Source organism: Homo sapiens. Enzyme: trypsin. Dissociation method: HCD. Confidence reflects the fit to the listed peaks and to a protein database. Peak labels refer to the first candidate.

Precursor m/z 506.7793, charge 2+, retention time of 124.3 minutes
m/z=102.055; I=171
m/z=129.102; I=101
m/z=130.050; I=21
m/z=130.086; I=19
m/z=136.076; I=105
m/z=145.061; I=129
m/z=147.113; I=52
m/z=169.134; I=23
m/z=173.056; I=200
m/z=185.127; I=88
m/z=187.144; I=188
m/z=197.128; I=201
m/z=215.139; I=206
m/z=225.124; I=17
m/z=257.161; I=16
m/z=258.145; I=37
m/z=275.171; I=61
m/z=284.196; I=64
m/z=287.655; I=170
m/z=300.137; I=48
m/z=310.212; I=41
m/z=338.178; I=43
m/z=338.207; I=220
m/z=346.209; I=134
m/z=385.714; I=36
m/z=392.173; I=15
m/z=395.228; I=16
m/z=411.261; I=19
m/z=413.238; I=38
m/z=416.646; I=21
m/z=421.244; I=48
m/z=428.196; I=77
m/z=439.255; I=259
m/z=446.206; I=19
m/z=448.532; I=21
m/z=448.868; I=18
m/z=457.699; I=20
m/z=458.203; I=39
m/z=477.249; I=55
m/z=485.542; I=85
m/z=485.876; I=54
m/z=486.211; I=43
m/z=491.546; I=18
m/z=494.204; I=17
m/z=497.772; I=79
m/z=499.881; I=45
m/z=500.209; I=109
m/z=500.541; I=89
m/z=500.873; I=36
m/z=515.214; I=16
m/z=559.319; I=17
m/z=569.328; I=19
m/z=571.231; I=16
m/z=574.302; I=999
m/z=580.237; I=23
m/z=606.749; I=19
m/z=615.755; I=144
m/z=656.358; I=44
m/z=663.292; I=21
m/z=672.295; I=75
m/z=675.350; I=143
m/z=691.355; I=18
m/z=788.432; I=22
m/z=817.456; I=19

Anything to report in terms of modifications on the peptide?
Yes, cyclisation to pyroglutamate on the N-terminus.

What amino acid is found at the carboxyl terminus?
Lysine (K).

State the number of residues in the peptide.
It contains 9 residues.

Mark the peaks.
147.113 is y1 +K, 275.171 is y2 +Q, 346.209 is y3 +A, 477.249 is y4 +M, 574.302 is y5 +P, 287.655 is y5++, 675.350 is y6 +T, 338.178 is y6++, 788.432 is y7 +L, 225.124 is b2 +(-17.03)-QI, 338.207 is b3 +L, 439.255 is b4 +T, 129.102 is y1-H2O, 130.086 is y1-NH3, 257.161 is y2-H2O, 258.145 is y2-NH3, 385.714 is y7-H2O++, 421.244 is b4-H2O, 197.128 is a2, 310.212 is a3, 411.261 is a4, 497.772 is p-H2O++, 187.144 is int. LT-CO, 215.139 is int. LT, 300.137 is int. PMA, 428.196 is int. PMAQ

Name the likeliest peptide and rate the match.
- (-17.03)-QILTPMAQK [confident, 99%]

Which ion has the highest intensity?
What appears at m/z 574.302 is y5, namely the last 5 residues (PMAQK), charge 1+.

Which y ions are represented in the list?
y1, y2, y3, y4, y5, y6 and y7.

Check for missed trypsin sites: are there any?
Zero.